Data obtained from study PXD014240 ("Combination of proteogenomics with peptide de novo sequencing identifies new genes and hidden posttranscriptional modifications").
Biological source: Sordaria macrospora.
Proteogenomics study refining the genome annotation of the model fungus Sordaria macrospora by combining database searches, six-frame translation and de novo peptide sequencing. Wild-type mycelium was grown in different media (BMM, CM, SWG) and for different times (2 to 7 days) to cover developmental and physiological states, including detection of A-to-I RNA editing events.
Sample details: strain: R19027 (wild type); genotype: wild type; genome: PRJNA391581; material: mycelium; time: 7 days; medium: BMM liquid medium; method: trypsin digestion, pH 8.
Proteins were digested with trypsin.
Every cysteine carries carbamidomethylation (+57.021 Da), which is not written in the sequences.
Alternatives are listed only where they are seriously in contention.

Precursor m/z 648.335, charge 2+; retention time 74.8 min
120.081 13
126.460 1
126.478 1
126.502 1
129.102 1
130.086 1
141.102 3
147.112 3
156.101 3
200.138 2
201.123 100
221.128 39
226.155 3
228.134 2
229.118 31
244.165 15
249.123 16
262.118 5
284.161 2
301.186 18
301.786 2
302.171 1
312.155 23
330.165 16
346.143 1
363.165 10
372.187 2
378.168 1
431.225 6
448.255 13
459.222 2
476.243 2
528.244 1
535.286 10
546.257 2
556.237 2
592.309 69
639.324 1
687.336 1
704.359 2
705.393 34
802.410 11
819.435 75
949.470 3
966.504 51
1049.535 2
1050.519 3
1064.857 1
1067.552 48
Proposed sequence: DITFNIGSFGPK
Certainty: very high, 99%
Competing matches: none in contention
Modified residues: none
Formula: C60H90N14O18
Explained intensity: 97%
Bond coverage: 10 of 11
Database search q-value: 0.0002
Precursor neutral mass: 1294.655 Da
Order taken from the database: D1-I2
Annotation: 147.112 y1, 244.165 y2, 301.186 y3, 448.255 y4, 535.286 y5, 592.309 y6, 705.393 y7, 819.435 y8, 966.504 y9, 1067.552 y10, 229.118 b2, 330.165 b3, 704.359 b6, 129.102 y1-H2O, 130.086 y1-NH3, 226.155 y2-H2O, 284.161 y3-NH3, 431.225 y4-NH3, 802.410 y8-NH3, 949.470 y9-NH3, 1049.535 y10-H2O, 1050.519 y10-NH3, 312.155 b3-H2O, 459.222 b4-H2O, 687.336 b6-NH3, 201.123 a2, 302.171 a3, 639.324 precursor-H2O^2+, 200.138 internal NI-CO, 221.128 internal TF-CO, 228.134 internal NI, 249.123 internal TF, 262.118 internal FN, 363.165 internal TFN, 372.187 internal NIGS, 120.081 imm F